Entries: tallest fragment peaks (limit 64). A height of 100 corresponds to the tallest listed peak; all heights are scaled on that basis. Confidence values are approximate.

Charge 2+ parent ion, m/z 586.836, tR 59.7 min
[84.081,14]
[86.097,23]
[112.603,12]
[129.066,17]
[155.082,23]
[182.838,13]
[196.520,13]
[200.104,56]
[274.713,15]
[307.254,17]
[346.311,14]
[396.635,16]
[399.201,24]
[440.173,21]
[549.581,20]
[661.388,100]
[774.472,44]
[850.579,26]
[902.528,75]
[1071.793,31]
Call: AGAAGAISGSAIVK (prob. 90%)
Molecular formula: C50H89N15O17
Calculated monoisotopic mass: 1171.6561 Da
Intensity explained: 61%
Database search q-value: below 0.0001
Measured neutral mass: 1171.657 Da
Peak assignments:
  84.081 imm K-NH3
  86.097 imm L/I
  129.066 b2
  200.104 b3
  399.201 b6
  661.388 y7
  774.472 y8
  902.528 y10

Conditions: Organism(s): Salmonella enterica subsp. enterica serovar Typhimurium str. 14028S. Sample details: strain: 14028s (NCTC 12023); genotype: wild type; material: whole cell lysate; treatment: growth temperature 20 °C; medium: LB medium. Protein cleavage by trypsin. Source instrument: Q Exactive.